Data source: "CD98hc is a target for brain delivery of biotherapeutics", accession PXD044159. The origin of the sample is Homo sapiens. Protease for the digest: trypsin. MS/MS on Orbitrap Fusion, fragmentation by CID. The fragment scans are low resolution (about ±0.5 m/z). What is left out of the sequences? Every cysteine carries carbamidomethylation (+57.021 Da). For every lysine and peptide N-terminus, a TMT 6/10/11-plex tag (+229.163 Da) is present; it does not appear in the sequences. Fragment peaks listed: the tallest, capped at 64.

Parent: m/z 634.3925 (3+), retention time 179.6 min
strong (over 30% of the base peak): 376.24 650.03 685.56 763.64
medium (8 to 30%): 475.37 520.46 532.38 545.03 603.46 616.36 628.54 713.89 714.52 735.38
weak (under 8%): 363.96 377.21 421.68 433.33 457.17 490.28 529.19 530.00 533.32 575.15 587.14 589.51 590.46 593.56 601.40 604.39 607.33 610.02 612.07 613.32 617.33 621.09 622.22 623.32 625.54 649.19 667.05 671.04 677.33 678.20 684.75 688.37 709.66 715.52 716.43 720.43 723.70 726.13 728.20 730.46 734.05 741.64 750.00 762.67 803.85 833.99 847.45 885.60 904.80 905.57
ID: LPFQAVTAQLAGVK - 0.90
Modified residues: only the fixed ones; Calculated monoisotopic mass: 1900.1552 Da; Precursor error: +0.3 ppm; Matched intensity: 64%; Backbone bonds with an ion: 6 of 13
Peak annotations: 763.64 (b13(2+)), 685.56 (b11(2+)), 650.03 (b10(2+)), 376.24 (y1), 713.89 (b12(2+)), 532.38 (y3), 603.46 (y4), 628.54 (precursor-H2O(3+)), 475.37 (y2), 520.46 (b8-H2O(2+)), 716.43 (y5), 533.32 (y3 13C), 604.39 (y4 13C), 377.21 (y1 13C), 885.60 (b6)